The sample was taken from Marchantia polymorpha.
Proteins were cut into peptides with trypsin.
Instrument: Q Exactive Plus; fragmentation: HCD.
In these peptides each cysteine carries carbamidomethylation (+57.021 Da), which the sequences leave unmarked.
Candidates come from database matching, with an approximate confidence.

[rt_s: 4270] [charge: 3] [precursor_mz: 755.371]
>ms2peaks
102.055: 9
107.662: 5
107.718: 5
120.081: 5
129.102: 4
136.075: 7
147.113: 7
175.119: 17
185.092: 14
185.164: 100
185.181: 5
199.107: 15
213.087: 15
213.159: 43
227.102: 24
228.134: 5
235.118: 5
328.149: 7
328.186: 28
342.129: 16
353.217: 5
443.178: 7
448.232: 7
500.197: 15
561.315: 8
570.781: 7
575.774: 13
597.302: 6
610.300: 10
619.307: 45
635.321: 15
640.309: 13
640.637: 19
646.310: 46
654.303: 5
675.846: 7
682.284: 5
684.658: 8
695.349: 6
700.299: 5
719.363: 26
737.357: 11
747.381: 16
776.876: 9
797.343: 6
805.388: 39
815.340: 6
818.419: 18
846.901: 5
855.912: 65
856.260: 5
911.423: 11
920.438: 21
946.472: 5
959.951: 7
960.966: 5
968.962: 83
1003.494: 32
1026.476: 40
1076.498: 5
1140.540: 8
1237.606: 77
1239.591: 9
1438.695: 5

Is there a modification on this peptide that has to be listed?
No modifications to list.

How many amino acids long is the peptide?
21 residues in total.

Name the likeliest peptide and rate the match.
* IVDPETGDSLPHGQAGEICIR (0.99)

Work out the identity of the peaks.
185.16 (a2); 968.96 (y18++); 1237.61 (y11); 855.91 (y16++); 646.31 (y18+++); 619.31 (y11++); 213.16 (b2); 1026.48 (y19++); 805.39 (y15++); 1003.49 (y9); 328.19 (b3); 719.36 (y13++); 227.10 (PE internal); 920.44 (y17++); 818.42 (y7); 175.12 (y1); 342.13 (DPE internal); 747.38 (y6); 213.09 (DP internal); 500.20 (PETGD internal); 199.11 (PE-CO internal); 185.09 (DP-CO internal); 911.42 (y17-H2O++); 610.30 (y11-H2O++); 776.88 (y14++); 102.06 (Imm-E); 561.32 (y4); 959.95 (y18-H2O++); 448.23 (y3); 328.15 (PET internal); 443.18 (DPET internal); 675.85 (y12++); 570.78 (y10++); 946.47 (y8); 235.12 (PH internal); 846.90 (y16-H2O++)